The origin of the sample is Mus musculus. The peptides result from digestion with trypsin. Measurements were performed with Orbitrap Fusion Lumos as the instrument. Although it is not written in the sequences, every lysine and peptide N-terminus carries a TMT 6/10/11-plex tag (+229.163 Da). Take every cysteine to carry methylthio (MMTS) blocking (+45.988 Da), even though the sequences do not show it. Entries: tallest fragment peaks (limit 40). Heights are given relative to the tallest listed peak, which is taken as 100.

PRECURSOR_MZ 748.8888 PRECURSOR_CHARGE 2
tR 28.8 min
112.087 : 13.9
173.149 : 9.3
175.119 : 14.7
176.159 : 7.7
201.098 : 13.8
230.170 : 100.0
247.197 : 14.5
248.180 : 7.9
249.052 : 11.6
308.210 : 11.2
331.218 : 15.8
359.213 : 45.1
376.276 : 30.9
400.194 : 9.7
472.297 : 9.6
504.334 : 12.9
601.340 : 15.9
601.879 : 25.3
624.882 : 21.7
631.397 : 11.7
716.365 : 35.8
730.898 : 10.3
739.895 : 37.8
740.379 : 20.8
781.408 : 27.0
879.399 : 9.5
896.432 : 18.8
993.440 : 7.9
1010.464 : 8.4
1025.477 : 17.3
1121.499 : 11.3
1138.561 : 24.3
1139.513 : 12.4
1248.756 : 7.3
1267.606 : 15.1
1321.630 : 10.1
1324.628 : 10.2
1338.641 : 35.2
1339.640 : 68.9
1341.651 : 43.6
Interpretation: ELEDM(diox)NQK
Confidence in the match: fairly confident
Mods: dioxidation on M5
Intensity explained: 48%
Bond coverage: 7 of 7
Protein's organism: Mus musculus
Observed mass: 1495.763 Da
Order taken from the database: none
Labelled peaks: 230.170 (intact tag), 331.218 (a(1)), 359.213 (b(1)), 376.276 (y(1)), 472.297 (b(2)), 504.334 (y(2)), 601.340 (b(3)), 716.365 (b(4)), 740.379 (precursor-NH3^2), 781.408 (y(4)), 879.399 (b(5)), 896.432 (y(5)), 993.440 (b(6)), 1025.477 (y(6)), 1121.499 (b(7)), 1138.561 (y(7))